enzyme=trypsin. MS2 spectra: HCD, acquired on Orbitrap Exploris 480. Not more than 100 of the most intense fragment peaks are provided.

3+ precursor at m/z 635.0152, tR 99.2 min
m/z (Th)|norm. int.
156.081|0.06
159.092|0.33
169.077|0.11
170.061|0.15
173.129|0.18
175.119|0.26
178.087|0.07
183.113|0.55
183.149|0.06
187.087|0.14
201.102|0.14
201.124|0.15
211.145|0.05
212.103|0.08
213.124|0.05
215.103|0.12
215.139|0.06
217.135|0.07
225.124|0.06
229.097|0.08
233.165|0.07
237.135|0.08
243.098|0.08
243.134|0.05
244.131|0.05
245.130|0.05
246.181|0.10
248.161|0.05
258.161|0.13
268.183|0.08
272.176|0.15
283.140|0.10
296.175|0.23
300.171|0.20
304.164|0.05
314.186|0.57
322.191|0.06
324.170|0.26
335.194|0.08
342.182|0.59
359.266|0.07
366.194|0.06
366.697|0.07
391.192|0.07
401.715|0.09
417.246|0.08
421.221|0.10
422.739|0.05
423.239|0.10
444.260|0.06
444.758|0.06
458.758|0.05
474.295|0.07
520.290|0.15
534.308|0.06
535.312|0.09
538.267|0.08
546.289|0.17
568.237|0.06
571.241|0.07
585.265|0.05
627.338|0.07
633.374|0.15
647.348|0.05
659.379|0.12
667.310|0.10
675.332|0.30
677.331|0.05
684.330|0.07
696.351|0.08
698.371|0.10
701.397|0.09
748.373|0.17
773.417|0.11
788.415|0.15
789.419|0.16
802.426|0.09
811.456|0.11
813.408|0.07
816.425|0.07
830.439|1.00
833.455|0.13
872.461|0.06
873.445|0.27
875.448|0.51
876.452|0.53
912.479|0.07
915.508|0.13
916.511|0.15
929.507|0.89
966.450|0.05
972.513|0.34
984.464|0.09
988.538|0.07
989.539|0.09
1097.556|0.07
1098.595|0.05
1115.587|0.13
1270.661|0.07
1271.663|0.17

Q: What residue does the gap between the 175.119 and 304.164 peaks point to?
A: With a residue mass of 129.043, glutamate (E) matches the gap of 129.045.

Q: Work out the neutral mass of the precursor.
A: First m/z − 1.00728, then × 3: 1902.024 Da.

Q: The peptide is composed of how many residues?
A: 17 amino acid residues.

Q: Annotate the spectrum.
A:
- 175.119: y1
- 183.149: a2
- 211.145: b2
- 304.164: y2
- 417.246: y3
- 422.739: b8^2
- 534.308: b5
- 546.289: y4
- 633.374: b6
- 675.332: y5
- 788.415: y6
- 875.448: y7
- 876.452: y7 M+1
- 915.508: b9
- 988.538: y8
- 1098.595: b11-NH3
- 1270.661: y11

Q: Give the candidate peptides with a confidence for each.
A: LPSVHVPNALSLEELER
ID confidence: 0.99